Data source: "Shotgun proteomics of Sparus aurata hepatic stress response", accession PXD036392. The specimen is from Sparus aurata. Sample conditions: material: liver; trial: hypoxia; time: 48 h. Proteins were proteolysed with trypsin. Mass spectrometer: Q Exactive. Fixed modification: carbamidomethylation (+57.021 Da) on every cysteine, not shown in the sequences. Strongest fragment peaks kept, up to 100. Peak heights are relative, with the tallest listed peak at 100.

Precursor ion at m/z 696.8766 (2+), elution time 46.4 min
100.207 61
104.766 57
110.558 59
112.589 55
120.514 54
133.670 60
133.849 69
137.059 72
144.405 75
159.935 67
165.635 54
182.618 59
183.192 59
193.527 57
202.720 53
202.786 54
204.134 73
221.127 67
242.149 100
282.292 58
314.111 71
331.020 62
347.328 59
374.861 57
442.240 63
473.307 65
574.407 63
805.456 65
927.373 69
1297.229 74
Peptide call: LQQQGYTTGLVGK
Match probability: 90%
PTMs: none; Calculated mass: 1391.7409 Da; Error: -1.6 ppm; Matched intensity: 12%; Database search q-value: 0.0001; Order not fixed by the main ion series: L1-Q2, Q3-T8, G9-V11, G12-K13
Peak labels: 204.134: y2 +GK | 473.307: y5 +GLV | 242.149: b2 +LQ